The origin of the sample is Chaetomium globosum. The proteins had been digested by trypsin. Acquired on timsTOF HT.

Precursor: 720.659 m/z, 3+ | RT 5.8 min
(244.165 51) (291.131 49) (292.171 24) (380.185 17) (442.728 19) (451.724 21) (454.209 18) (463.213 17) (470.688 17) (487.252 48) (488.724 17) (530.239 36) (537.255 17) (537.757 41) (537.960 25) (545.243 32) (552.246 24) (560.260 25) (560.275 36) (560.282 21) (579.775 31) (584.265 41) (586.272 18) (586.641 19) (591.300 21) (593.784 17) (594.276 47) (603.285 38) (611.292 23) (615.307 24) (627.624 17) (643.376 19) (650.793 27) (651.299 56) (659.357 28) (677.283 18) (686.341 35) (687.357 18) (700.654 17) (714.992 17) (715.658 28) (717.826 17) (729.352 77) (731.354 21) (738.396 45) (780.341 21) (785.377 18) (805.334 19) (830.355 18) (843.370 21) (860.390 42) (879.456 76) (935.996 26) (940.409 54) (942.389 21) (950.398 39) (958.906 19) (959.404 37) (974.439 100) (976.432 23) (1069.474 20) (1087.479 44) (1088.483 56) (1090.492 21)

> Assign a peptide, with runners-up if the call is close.
YKEYPDGSFVNMNQQDPK [99%]

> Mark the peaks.
244.165 is y2, 487.252 is y4, 615.307 is y5, 729.352 is y6, 860.390 is y7, 974.439 is y8, 537.255 is y9^2+, 292.171 is b2, 584.265 is b4, 940.409 is b8, 1087.479 is b9, 593.784 is b10^2+, 650.793 is b11^2+, 958.906 is b16^2+, 843.370 is y7-17, 780.341 is y14-17^2+, 1069.474 is b9-18, 950.398 is b16-17^2+, 714.992 is prec-17^3+, 959.404 is b16^2+ M+1, 1088.483 is b9 M+1

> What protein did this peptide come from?
Uncharacterized protein (CHGG_10130, Q2GPH4), residues 111 to 128.

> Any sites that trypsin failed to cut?
The count is 1, after K2.

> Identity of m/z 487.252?
m/z 487.252, ion y4, the last 4 residues (QDPK), charge 1+.

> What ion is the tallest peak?
m/z 974.439, ion y8, the last 8 residues (NMNQQDPK), charge 1+.